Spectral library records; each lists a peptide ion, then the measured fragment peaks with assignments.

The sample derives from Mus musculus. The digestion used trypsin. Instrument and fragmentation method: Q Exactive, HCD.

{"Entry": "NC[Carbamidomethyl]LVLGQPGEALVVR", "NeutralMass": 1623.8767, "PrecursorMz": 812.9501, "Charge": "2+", "productMz": [840.493, 388.165, 1025.575, 1138.660, 275.081, 1066.569, 1237.722, 1065.567, 487.235, 442.194, 705.898, 230.114, 297.156, 718.363, 1350.791, 460.201, 274.122, 1138.892, 132.077, 360.171, 968.558, 175.119, 299.134, 557.380, 533.296, 373.188, 371.140, 783.238, 279.145, 428.712, 373.257, 541.262, 247.086, 969.545, 355.163, 663.038, 856.431, 272.173, 329.129, 321.997, 216.099, 256.690, 244.050, 209.002, 200.617, 136.075, 184.875, 129.102, 146.401, 131.116, 121.789], "ab": [999, 909, 862, 749, 583, 483, 339, 319, 272, 209, 197, 153, 153, 152, 67, 65, 62, 62, 61, 60, 60, 60, 50, 49, 44, 42, 42, 41, 40, 40, 39, 39, 37, 37, 37, 36, 36, 35, 34, 33, 29, 28, 27, 27, 25, 24, 21, 21, 20, 19, 19], "annotation": ["y8", "b3", "y10", "y11", "b2", "", "y12", "", "b4", "", "", "", "", "", "y13", "", "internal-C[Carbamidomethyl]L", "", "", "a3", "y9", "y1", "", "y5", "", "internal-C[Carbamidomethyl]LV", "b3-NH3", "", "", "", "y3", "", "a2", "", "internal-PGEA", "", "", "", "", "", "", "", "", "", "", "", "", "", "", "", ""]}
Confidence in the match: 0.99

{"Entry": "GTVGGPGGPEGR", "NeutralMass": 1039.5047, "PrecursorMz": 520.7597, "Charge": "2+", "productMz": [72.081, 783.372, 669.331, 335.170, 300.062, 299.062, 726.353, 240.134, 572.281, 167.056, 131.081, 341.219, 175.119, 301.060, 159.076, 458.237, 515.260, 147.113, 84.081, 363.680, 212.140, 129.102, 232.141, 86.060, 86.097, 416.037, 141.065, 127.087, 173.128, 244.166, 512.257, 155.081, 417.032, 74.061, 92.328, 441.730, 269.123, 282.053, 255.107, 91.058, 345.978, 625.375, 157.096, 398.220, 938.156, 938.338, 344.977, 120.081, 315.168, 130.086, 675.620, 442.225, 490.246, 346.336, 273.120, 477.884, 240.094, 92.334, 186.124, 549.015, 177.102, 524.056, 157.061, 128.109, 344.190, 323.603, 84.045, 131.673, 112.701, 127.430, 147.134], "ab": [999, 739, 513, 397, 396, 371, 355, 323, 261, 238, 212, 189, 163, 145, 145, 142, 133, 131, 129, 119, 108, 108, 106, 68, 66, 65, 65, 64, 62, 55, 55, 53, 51, 51, 51, 49, 44, 42, 41, 39, 39, 39, 39, 38, 37, 36, 35, 35, 35, 35, 33, 33, 33, 33, 32, 31, 31, 31, 31, 31, 29, 29, 28, 28, 28, 27, 27, 27, 26, 25, 25], "annotation": ["Imm-V", "y9", "y7", "y7^2+", "", "", "y8", "b3-H2O", "y6", "", "a2", "", "y1", "", "b2", "y4", "y5", "", "", "y8^2+", "", "internal-VG-CO", "y2", "", "", "", "b2-H2O", "internal-GP-CO", "", "", "", "internal-GP", "", "Imm-T", "", "y10^2+", "internal-GGPG", "", "", "", "", "", "internal-VG", "", "", "", "", "", "b4", "", "", "", "", "", "", "", "", "", "", "", "", "", "", "", "", "", "Imm-E-H2O", "", "", "", ""]}
Confidence in the match: 0.99